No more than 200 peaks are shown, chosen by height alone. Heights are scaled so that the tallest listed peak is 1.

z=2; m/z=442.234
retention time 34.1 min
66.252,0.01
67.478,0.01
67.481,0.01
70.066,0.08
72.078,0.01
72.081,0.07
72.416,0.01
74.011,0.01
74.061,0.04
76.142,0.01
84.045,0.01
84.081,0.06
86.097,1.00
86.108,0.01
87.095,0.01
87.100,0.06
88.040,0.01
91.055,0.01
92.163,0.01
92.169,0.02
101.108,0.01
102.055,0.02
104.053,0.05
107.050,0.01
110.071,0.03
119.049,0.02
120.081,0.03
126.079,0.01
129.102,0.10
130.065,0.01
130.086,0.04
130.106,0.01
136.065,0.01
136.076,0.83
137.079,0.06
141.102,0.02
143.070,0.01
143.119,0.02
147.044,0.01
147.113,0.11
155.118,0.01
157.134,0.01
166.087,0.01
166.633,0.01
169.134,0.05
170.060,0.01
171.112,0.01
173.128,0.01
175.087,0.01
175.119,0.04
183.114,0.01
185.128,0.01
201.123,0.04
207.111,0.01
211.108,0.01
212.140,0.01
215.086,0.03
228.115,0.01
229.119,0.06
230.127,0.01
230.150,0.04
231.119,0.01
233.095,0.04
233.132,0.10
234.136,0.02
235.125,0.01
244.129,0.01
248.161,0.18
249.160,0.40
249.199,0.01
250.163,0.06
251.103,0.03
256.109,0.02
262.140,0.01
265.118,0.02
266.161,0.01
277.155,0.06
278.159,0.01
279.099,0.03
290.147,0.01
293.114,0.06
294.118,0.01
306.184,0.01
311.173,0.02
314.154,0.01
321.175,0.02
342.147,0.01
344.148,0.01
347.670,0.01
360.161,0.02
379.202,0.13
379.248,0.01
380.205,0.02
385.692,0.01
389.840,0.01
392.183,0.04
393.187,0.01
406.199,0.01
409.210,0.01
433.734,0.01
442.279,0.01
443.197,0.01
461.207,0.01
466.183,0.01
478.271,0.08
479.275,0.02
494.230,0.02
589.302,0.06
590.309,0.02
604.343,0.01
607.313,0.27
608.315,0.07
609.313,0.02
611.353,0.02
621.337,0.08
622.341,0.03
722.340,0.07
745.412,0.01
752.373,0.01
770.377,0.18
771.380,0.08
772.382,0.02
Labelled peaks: y1 (147.113); y2 (248.161); y3 (379.202); y4 (478.271); y5 (607.313); y6 (770.377); y6(2+) (385.692); b2 (277.155); b3 (406.199); y1-H2O (129.102); y1-NH3 (130.086); y2-H2O (230.150); y5-H2O (589.302); y6-H2O (752.373); a2 (249.160); internal-EV-CO (201.123); internal-EV-H2O (211.108); internal-MT-H2O (215.086); internal-EV (229.119); internal-VM (231.119); internal-MT (233.095); internal-YE-CO (265.118); internal-YE (293.114); internal-EVM-H2O (342.147); internal-EVM (360.161); internal-YEV (392.183); internal-EVMT (461.207); immonium V (72.081); immonium T (74.061); immonium E-H2O (84.045); immonium K-NH3 (84.081); immonium L/I (86.097); immonium K (101.108); immonium E (102.055); immonium M (104.053); immonium Y (136.076); immonium L/I+i (87.100); y1-H2O+i (130.106); immonium Y+i (137.079); a2+i (250.163); b2+i (278.159); internal-YE+i (294.118); y3+i (380.205); internal-YEV+i (393.187); y4+i (479.275); y5-H2O+i (590.309); y5+i (608.315); y5+2i (609.313); y6+i (771.380); y6+2i (772.382)
Proposed sequence: LYEVMTK
Confidence: high, 99%
Alternatives: none
Modifications: none; Calculated monoisotopic mass: 882.4521 Da; Share of listed intensity explained: 79%; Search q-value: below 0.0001; Measured neutral mass: 882.453 Da; Order not shown by the fragments: none

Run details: The sample comes from Mus musculus. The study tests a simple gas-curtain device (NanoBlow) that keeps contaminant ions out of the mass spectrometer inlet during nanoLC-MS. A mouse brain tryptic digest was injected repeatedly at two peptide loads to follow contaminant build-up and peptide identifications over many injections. Sample conditions: material: brain tryptic digest; dose: 100 ng peptide injected. Digested with trypsin. The peptide ions were fragmented by HCD; the mass spectrometer was Q Exactive.